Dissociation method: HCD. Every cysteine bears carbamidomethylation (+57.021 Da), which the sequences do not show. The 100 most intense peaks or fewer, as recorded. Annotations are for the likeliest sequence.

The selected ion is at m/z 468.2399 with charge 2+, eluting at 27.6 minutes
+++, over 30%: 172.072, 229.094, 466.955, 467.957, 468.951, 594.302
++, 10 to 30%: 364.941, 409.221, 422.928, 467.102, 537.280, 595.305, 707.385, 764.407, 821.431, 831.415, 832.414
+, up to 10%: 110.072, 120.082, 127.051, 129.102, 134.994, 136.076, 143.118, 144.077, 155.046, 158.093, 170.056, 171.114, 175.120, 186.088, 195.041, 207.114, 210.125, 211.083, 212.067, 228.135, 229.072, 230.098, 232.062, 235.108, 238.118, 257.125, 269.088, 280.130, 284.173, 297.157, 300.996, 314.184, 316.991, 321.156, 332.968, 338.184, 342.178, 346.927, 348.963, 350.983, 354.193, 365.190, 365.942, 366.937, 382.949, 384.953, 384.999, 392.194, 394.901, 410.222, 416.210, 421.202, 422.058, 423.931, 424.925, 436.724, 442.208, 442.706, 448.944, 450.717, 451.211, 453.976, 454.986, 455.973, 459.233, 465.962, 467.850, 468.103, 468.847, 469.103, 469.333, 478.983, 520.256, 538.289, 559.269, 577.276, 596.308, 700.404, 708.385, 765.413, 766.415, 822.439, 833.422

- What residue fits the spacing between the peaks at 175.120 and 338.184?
  gap=163.064; residue=tyrosine (Y); residue mass=163.063

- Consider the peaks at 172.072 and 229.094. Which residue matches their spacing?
  The difference is 57.022, which corresponds to glycine (G), residue mass 57.021.

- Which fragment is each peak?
  136.076 [imm(Y)]; 143.118 [GL-28 internal]; 144.077 [a2]; 155.046 [b2-17]; 158.093 [y1-17]; 171.114 [GL internal]; 172.072 [b2]; 175.120 [y1]; 186.088 [GQ internal]; 207.114 [AY-28 internal]; 211.083 [b3-18]; 212.067 [b3-17]; 228.135 [GGL internal]; 229.094 [b3]; 230.098 [b3 iso1]; 235.108 [AY internal]; 257.125 [GQA internal]; 314.184 [a4]; 321.156 [y2-17]; 338.184 [y2]; 342.178 [b4]; 354.193 [y6(2+)]; 392.194 [y3-17]; 409.221 [y3]; 410.222 [y3 iso1]; 459.233 [precursor-18(2+)]; 520.256 [y4-17]; 537.280 [y4]; 577.276 [y5-17]; 594.302 [y5]; 595.305 [y5 iso1]; 596.308 [y5 iso2]; 707.385 [y6]; 708.385 [y6 iso1]; 764.407 [y7]; 765.413 [y7 iso1]; 766.415 [y7 iso2]; 821.431 [y8]; 822.439 [y8 iso1]

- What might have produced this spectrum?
  1. NGGLGQAYR (very strong)